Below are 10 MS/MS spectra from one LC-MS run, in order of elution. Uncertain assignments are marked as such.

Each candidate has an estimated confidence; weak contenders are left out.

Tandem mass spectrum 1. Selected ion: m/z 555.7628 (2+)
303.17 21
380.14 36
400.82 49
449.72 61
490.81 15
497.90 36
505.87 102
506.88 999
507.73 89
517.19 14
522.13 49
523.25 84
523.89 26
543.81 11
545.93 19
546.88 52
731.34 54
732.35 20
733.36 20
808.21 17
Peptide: VIS(+79.97)PSEDRK
Conf.: 0.95
Precursor mass error: -0.7 ppm
Measured neutral mass: 1109.511 Da
Matched peaks: 303.17 -> y2, 731.34 -> y6, 449.72 -> y7(2+), 380.14 -> b3, 808.21 -> b7, 400.82 -> y7-H3PO4(2+), 506.88 -> precursor-H3PO4(2+), 546.88 -> precursor-H2O(2+), 732.35 -> y6 13C

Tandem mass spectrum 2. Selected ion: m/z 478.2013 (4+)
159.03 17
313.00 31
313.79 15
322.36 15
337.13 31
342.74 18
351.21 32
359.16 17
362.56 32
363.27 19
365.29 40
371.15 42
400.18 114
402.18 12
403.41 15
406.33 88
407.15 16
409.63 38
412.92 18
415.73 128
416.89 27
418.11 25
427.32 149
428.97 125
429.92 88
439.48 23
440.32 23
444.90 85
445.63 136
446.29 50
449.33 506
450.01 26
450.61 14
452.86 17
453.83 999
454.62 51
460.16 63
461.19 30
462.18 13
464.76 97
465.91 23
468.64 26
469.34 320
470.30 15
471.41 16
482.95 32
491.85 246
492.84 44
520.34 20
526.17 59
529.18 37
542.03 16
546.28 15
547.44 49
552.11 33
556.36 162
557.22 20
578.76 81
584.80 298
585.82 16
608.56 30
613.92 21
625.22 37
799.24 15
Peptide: SAKDS(+79.97)DDEEEVVHVDR
Conf.: 0.90
Could also be: S(+79.97)AKDSDDEEEVVHVDR, 0.10
The doubt is over which residue is modified.
Precursor mass error: +1.2 ppm
Measured neutral mass: 1908.776 Da
Matched peaks (top candidate): 526.17 -> y4, 625.22 -> y5, 427.32 -> y7(2+), 491.85 -> y8(2+), 556.36 -> y9(2+), 613.92 -> y10(2+), 400.18 -> b7(2+), 464.76 -> b8(2+), 529.18 -> b9(2+), 351.21 -> b7-H3PO4(2+), 415.73 -> b8-H3PO4(2+), 584.80 -> b10-H2O(2+) or y14(3+), 453.83 -> precursor-H3PO4(4+)

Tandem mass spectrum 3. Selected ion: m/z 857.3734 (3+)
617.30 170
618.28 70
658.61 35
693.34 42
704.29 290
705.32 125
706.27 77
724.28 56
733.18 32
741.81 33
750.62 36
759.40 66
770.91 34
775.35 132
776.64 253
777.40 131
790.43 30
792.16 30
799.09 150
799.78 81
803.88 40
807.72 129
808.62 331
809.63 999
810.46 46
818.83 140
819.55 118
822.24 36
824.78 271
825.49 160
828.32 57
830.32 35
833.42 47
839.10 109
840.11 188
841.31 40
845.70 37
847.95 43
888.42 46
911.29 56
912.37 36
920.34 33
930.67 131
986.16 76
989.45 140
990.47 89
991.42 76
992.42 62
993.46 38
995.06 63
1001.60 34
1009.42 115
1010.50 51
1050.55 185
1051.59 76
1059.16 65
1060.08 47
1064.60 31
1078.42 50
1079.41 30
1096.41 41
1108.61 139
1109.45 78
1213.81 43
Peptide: GSPIVQEPEEAS(+79.97)EPKEESS(+79.97)PRK
Conf.: 0.25
Could also be: GSPIVQEPEEASEPKEES(+79.97)S(+79.97)PRK, 0.25; GS(+79.97)PIVQEPEEASEPKEESS(+79.97)PRK, 0.15; GSPIVQEPEEAS(+79.97)EPKEES(+79.97)SPRK, 0.10; something unlisted, 0.25
The doubt is over which residue is modified.
Measured neutral mass: 2569.098 Da
Matched peaks (top candidate): 930.67 -> y15(2+), 995.06 -> y16(2+), 1108.61 -> y18(2+), 809.63 -> y20(3+), 790.43 -> b8-H2O, 845.70 -> b16-H3PO4(2+), 824.78 -> precursor-H3PO4(3+)

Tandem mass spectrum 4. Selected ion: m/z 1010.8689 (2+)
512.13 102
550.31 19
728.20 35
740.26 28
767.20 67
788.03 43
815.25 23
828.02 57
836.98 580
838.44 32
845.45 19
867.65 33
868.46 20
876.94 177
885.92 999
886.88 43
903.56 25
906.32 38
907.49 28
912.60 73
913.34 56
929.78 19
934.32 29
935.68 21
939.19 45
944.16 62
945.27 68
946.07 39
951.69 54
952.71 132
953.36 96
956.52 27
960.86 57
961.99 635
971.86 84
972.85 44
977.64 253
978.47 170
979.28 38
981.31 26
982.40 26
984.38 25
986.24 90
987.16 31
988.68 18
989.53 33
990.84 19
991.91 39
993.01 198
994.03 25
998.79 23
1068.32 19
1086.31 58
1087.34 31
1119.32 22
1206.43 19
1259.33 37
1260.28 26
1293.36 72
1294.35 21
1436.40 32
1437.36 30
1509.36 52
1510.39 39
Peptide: YSPGYC(+57.02)SSDS(+79.97)PLDS(+79.97)PTK
Conf.: 0.80
Could also be: YSPGYC(+57.02)SSDS(+79.97)PLDSPT(+79.97)K, 0.10; YSPGYC(+57.02)SS(+79.97)DSPLDS(+79.97)PTK, 0.05
The doubt is over which residue is modified.
Measured neutral mass: 2019.723 Da
Matched peaks (top candidate): 512.13 -> y4, 740.26 -> y6, 1119.32 -> y9, 1293.36 -> y11, 885.92 -> y15(2+), 728.20 -> b6, 815.25 -> b7, 1509.36 -> b13, 906.32 -> y8-H3PO4, 986.24 -> y8-H2O, 1436.40 -> y12-NH3, 876.94 -> y15-H2O(2+), 1086.31 -> b10-H3PO4, 961.99 -> precursor-H3PO4(2+), 907.49 -> y8-H3PO4 13C, 1087.34 -> b10-H3PO4 13C, 1294.35 -> y11 13C, 1437.36 -> y12-NH3 13C, 1510.39 -> b13 13C

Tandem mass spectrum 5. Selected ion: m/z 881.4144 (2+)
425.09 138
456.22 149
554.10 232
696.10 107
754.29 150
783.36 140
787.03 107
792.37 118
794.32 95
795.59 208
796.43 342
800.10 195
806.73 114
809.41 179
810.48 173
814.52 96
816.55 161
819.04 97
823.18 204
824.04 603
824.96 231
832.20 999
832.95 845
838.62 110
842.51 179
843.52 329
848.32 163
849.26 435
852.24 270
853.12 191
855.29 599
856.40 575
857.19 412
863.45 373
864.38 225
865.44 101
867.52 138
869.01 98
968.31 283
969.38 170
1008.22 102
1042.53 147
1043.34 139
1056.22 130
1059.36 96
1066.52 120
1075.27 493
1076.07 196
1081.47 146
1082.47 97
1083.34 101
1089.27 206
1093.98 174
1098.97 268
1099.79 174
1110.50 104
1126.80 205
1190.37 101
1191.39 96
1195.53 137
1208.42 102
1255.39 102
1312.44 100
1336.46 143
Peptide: GIS(+79.97)QTNLITTVT(+79.97)PEK
Conf.: 0.75
Could also be: GISQT(+79.97)NLITTVT(+79.97)PEK, 0.15
The doubt is over which residue is modified.
Measured neutral mass: 1760.814 Da
Matched peaks (top candidate): 554.10 -> y4, 754.29 -> y6, 855.29 -> y7, 968.31 -> y8, 1081.47 -> y9, 1195.53 -> y10, 796.43 -> y13(2+), 794.32 -> b7, 1008.22 -> b9, 1208.42 -> b11, 456.22 -> y4-H3PO4, 809.41 -> b8-H3PO4, 1110.50 -> b11-H3PO4, 832.20 -> precursor-H3PO4(2+), 969.38 -> y8 13C, 1082.47 -> y9 13C

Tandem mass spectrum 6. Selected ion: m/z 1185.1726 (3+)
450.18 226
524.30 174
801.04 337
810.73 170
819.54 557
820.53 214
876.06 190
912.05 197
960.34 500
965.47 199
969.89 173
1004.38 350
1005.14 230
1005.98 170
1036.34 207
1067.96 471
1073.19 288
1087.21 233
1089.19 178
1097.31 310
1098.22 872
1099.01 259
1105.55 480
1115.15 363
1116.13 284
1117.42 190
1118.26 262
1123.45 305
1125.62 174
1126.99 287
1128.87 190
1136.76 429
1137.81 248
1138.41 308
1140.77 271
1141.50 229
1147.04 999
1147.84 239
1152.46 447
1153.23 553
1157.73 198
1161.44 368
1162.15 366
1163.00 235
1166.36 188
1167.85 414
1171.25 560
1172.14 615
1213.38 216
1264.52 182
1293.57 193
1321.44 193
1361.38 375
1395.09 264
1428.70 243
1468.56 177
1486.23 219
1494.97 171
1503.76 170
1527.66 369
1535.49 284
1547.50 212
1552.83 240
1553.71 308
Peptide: LSQTAS(+79.97)EDSDVFGEADAIQNNGTSAEDTAVTDSK
Conf.: 0.30
Could also be: LS(+79.97)QTASEDSDVFGEADAIQNNGTSAEDTAVTDSK, 0.30; LSQTASEDS(+79.97)DVFGEADAIQNNGTSAEDTAVTDSK, 0.15; LSQT(+79.97)ASEDSDVFGEADAIQNNGTSAEDTAVTDSK, 0.15
The doubt is over which residue is modified.
Measured neutral mass: 3552.496 Da
Matched peaks (top candidate): 450.18 -> y4, 965.47 -> y9, 1036.34 -> y10, 1123.45 -> y11, 819.54 -> y16(2+), 876.06 -> y17(2+), 1004.38 -> y20(2+), 1171.25 -> y23(2+), 1321.44 -> y26(2+), 1213.38 -> b11, 1552.83 -> b30(2+), 1264.52 -> y13-NH3, 1097.31 -> y22(2+) or b10-NH3, 1152.46 -> precursor-H3PO4(3+)

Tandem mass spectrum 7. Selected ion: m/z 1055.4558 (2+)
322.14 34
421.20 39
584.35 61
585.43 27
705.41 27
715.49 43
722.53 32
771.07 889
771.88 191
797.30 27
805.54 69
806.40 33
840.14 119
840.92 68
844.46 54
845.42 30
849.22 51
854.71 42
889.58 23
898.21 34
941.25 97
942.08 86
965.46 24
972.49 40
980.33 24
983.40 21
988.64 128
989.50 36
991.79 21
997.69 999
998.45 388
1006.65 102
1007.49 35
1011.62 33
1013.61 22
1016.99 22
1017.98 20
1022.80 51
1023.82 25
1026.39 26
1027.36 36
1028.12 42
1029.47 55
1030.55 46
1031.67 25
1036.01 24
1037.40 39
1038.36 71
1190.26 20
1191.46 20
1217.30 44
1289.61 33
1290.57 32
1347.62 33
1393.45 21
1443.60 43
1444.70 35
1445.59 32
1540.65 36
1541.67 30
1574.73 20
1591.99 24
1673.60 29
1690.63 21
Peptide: DLSSS(+79.97)PPGPYGQEMYVFR
Conf.: 0.90
Precursor mass error: +2.6 ppm
Measured neutral mass: 2108.897 Da
Matched peaks: 322.14 -> y2, 421.20 -> y3, 584.35 -> y4, 715.49 -> y5, 844.46 -> y6, 972.49 -> y7, 1029.47 -> y8, 1289.61 -> y10, 1443.60 -> y12, 722.53 -> y12(2+), 1540.65 -> y13, 771.07 -> y13(2+), 941.25 -> y16(2+), 997.69 -> y17(2+), 805.54 -> y14-H3PO4(2+), 983.40 -> b10-H3PO4, 1006.65 -> precursor-H3PO4(2+), 585.43 -> y4 13C, 845.42 -> y6 13C, 1290.57 -> y10 13C, 1444.70 -> y12 13C, 1541.67 -> y13 13C

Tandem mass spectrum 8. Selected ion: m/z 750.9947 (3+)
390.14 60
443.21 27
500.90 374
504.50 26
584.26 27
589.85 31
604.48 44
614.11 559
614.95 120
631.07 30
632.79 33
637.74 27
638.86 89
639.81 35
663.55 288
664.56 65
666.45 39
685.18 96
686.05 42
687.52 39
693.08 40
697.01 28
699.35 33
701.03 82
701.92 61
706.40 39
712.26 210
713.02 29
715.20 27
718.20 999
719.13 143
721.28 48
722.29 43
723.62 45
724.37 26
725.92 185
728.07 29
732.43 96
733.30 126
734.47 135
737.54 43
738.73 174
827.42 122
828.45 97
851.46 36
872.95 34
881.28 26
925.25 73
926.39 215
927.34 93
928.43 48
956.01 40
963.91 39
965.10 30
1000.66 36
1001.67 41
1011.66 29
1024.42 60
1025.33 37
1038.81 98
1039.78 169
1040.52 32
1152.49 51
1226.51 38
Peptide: FLY(+79.97)C(+57.02)YVPKVAC(+57.02)S(+79.97)NWKR
Conf.: 0.65
Could also be: FLYC(+57.02)Y(+79.97)VPKVAC(+57.02)S(+79.97)NWKR, 0.25
The doubt is over which residue is modified.
Measured neutral mass: 2249.962 Da
Matched peaks (top candidate): 1001.67 -> y7, 663.55 -> y10(2+), 827.42 -> b5, 926.39 -> b6, 1038.81 -> b15(2+), 732.43 -> b11-H2O(2+), 718.20 -> precursor-H3PO4(3+), 927.34 -> b6 13C

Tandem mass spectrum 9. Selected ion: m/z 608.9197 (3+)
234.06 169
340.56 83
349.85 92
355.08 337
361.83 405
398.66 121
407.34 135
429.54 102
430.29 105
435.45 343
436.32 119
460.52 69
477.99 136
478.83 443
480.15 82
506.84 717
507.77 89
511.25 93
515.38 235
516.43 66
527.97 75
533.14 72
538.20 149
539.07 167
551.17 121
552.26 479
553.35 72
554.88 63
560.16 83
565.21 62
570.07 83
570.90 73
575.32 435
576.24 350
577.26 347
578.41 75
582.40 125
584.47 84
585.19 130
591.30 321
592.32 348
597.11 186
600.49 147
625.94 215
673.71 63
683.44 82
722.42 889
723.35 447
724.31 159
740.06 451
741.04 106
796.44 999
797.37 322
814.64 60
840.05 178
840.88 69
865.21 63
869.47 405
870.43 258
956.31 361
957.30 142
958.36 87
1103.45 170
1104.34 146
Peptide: APS(+79.97)SDEEC(+57.02)FFDLLSK
Conf.: 0.55
Could also be: APSS(+79.97)DEEC(+57.02)FFDLLSK, 0.45
The doubt is over which residue is modified.
Measured neutral mass: 1823.737 Da
Matched peaks (top candidate): 234.06 -> y2, 575.32 -> y5, 722.42 -> y6, 361.83 -> y6(2+), 869.47 -> y7, 435.45 -> y7(2+), 515.38 -> y8(2+), 538.20 -> b5, 398.66 -> b7(2+), 956.31 -> b8, 478.83 -> b8(2+), 1103.45 -> b9, 552.26 -> b9(2+), 625.94 -> b10(2+), 683.44 -> b11(2+), 740.06 -> b12(2+), 796.44 -> b13(2+), 840.05 -> b14(2+), 349.85 -> b7-H3PO4(2+), 723.35 -> y6 13C, 870.43 -> y7 13C, 957.30 -> b8 13C, 1104.34 -> b9 13C

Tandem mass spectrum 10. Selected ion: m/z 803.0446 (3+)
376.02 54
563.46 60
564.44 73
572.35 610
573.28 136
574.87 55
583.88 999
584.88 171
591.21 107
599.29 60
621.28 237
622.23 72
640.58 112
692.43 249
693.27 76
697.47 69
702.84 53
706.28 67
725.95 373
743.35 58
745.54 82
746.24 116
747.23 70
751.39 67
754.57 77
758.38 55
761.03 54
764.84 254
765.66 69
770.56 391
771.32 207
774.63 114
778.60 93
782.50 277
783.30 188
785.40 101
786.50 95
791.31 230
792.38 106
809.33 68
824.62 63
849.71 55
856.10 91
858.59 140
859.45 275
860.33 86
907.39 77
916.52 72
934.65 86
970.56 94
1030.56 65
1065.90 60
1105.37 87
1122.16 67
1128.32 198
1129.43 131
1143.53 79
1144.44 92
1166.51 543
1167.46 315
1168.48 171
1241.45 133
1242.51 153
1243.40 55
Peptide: S(+79.97)PPYTAFLGNLPYDVTEDSIK
Conf.: 0.80
Could also be: SPPYT(+79.97)AFLGNLPYDVTEDSIK, 0.05
The doubt is over which residue is modified.
Measured neutral mass: 2406.112 Da
Matched peaks (top candidate): 591.21 -> y5, 791.31 -> y7, 1166.51 -> y10, 583.88 -> y10(2+), 640.58 -> y11(2+), 697.47 -> y12(2+), 725.95 -> y13(2+), 782.50 -> y14(2+), 856.10 -> y15(2+), 1128.32 -> b10, 1241.45 -> b11, 751.39 -> b13(2+), 858.59 -> b15(2+), 574.87 -> y10-H2O(2+), 599.29 -> b6-H3PO4, 746.24 -> b7-H3PO4, 1030.56 -> b10-H3PO4, 1143.53 -> b11-H3PO4, 572.35 -> b11-H3PO4(2+), 621.28 -> b11(2+) or b12-H3PO4(2+), 770.56 -> precursor-H3PO4(3+), 747.23 -> b7-H3PO4 13C, 792.38 -> y7 13C, 1129.43 -> b10 13C, 1167.46 -> y10 13C

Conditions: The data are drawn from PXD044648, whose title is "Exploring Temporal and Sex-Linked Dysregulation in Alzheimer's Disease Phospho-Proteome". Source species: Mus musculus. Global hippocampal phosphoproteome profiling of the 5XFAD familial Alzheimer's disease mouse model versus wild-type mice across three ages (three, six and nine months) with equal numbers of males and females. These runs belong to the nine-month time point. Hippocampus lysed in 2% SDS with protease/phosphatase inhibitors, FASP digestion with LysC/trypsin, C18 desalting, TiO2 phosphopeptide enrichment; 300 ng injected, randomized; NanoAcquity UPLC with Orbitrap Elite LC-MS/MS. Sample details: material: hippocampus; time: 9 months of age; extract: TiO2-enriched phosphopeptides. Digested with trypsin. Instrument and fragmentation method: LTQ Orbitrap Elite, CID. MS2 resolution: low (0.5 m/z tolerance).